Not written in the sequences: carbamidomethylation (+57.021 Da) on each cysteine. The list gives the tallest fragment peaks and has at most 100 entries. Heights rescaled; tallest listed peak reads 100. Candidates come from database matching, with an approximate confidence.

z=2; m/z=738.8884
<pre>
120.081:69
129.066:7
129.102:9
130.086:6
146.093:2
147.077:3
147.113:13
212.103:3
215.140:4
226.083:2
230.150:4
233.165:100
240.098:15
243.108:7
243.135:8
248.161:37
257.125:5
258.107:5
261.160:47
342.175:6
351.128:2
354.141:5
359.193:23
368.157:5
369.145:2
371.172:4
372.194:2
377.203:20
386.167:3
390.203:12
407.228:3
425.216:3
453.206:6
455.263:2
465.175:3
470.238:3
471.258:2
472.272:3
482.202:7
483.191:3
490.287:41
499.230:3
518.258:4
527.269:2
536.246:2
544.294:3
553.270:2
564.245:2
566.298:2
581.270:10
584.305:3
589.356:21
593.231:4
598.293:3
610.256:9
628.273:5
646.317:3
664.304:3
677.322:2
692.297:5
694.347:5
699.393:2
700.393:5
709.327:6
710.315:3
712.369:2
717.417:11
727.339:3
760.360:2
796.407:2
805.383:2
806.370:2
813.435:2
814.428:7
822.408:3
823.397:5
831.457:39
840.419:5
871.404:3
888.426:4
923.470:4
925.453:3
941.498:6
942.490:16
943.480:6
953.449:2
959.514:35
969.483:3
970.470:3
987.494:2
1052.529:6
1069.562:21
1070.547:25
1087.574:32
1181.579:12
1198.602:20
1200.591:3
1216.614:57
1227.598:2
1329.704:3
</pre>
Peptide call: FLEQQNQVLETK
Probability: 99%
Mods: none
Share of listed intensity explained: 81%
Measured neutral mass: 1475.762 Da
Stretches of unproven order: none
Assignments: a2 (233.17) | immonium F (120.08) | y10 (1216.61) | b2 (261.16) | y4 (490.29) | y7 (831.46) | y2 (248.16) | y8 (959.51) | y9 (1087.57) | y9-NH3 (1070.55) | y3-H2O (359.19) | y9-H2O (1069.56) | y5 (589.36) | y10-H2O (1198.60) | y3 (377.20) | y8-NH3 (942.49) | internal EQ-H2O (240.10) | y1 (147.11) | b3 (390.20) | y6 (717.42) | y1-H2O (129.10) | internal LE (243.14) | y7-NH3 (814.43) | internal QN (243.11) | y1-NH3 (130.09) | internal NQV (342.18) | y8-H2O (941.50) | internal EQ (258.11) | y6-NH3 (700.39) | internal EQQ-H2O (368.16) | internal QQ (257.13) | internal LE-CO (215.14) | b7 (888.43) | y2-H2O (230.15) | b4 (518.26) | y7-H2O++ (407.23) | internal QNQV (470.24) | b8-NH3 (970.47) | b5 (646.32) | internal EQQ (386.17) | b8-H2O (969.48) | y4-H2O (472.27) | y11 (1329.70) | b7-NH3 (871.40) | y9++ (544.29) | internal NQVL (455.26) | b3-H2O (372.19) | y8-H2O++ (471.26) | b6 (760.36) | b8 (987.49)

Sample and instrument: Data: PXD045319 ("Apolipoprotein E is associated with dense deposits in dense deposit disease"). Derived from Homo sapiens. Peptides were produced with trypsin as the protease.